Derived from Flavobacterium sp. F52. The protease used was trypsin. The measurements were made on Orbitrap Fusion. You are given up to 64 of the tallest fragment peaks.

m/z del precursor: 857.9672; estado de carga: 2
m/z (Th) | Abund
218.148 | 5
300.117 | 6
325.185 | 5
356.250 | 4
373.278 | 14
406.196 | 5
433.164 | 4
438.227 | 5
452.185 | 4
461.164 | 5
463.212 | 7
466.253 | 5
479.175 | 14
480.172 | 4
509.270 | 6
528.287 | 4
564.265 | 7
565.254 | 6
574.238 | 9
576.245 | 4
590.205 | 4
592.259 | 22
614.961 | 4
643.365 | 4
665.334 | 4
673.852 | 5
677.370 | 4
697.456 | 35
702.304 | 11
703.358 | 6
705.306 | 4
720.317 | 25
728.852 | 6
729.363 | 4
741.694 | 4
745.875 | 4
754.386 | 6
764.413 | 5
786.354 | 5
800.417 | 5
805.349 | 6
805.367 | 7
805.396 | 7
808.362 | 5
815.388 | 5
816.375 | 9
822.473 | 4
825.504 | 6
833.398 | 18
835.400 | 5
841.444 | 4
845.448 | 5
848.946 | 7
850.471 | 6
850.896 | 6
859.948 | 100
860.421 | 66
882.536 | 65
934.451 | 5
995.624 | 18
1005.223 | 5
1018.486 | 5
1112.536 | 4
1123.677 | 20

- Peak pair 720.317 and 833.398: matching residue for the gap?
  Gap 113.081: leucine or isoleucine (L/I), residue mass 113.084.

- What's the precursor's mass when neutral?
  Result 1713.920 Da; calc: (m/z − 1.00728) × 2.

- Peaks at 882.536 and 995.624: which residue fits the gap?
  The observed gap, 113.088, agrees with the residue mass of leucine or isoleucine (L/I), 113.084.

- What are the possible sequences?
  - EGYELQIGQPQVIIK (0.99)

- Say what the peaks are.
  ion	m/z
y3	373.278
y6	697.456
y8	882.536
y9	995.624
y10	1123.677
b4	479.175
b5	592.259
b6	720.317
b7	833.398
b9	1018.486
y3-NH3	356.250
b4-H2O	461.164
b6-H2O	702.304
b7-H2O	815.388
b7-NH3	816.375
a5	564.265
int PQV	325.185
int YEL	406.196

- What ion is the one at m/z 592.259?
  The peak at m/z 592.259 is assigned to b5, which represents the first 5 residues (EGYEL), charge 1+.